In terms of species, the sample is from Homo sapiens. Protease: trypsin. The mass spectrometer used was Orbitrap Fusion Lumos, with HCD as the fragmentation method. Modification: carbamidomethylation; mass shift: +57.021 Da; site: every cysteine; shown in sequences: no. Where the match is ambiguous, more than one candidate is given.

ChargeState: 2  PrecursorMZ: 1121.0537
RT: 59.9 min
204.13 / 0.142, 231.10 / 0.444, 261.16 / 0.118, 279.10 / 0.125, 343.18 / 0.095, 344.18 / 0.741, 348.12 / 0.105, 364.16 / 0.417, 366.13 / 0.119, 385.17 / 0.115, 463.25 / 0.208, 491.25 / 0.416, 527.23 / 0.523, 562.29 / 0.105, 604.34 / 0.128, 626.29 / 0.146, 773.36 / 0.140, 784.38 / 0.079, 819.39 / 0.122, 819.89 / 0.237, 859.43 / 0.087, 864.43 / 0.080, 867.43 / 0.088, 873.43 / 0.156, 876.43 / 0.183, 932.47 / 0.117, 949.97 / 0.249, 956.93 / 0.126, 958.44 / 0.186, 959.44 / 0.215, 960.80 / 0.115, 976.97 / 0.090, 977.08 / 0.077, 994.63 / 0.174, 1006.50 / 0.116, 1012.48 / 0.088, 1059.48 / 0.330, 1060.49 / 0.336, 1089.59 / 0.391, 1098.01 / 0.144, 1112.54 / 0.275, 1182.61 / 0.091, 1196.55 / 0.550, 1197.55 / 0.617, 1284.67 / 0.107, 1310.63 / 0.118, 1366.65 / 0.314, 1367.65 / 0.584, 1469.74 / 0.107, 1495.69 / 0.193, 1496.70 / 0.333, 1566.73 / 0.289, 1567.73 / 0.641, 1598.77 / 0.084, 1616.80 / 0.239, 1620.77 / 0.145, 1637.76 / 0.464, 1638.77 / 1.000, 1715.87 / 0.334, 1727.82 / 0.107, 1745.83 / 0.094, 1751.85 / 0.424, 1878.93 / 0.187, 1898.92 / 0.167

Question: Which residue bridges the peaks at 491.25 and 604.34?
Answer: Observed 113.09, residue mass 113.08, matched to leucine or isoleucine (L/I).

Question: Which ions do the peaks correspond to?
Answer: {"y2": 204.13, "b2": 231.10, "int. LF": 261.16, "b3": 344.18, "y3": 364.16, "a4": 463.25, "b4": 491.25, "y4": 527.23, "b5": 604.34, "y5": 626.29, "y6": 773.36, "y15++": 819.39, "y15++ 13C": 819.89, "b9": 932.47, "y8": 958.44, "y8 13C": 959.44, "y9": 1059.48, "y9 13C": 1060.49, "p-NH3++": 1112.54, "b11": 1182.61, "y10": 1196.55, "y10 13C": 1197.55, "y12": 1366.65, "y13": 1495.69, "y13 13C": 1496.70, "y14": 1566.73, "b15-NH3": 1598.77, "y15": 1637.76}

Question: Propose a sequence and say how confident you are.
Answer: TELFIAAEGIHTGQFVYCGK (confidence 0.99)

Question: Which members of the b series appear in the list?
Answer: b2, b3, b4, b5, b9 and b11.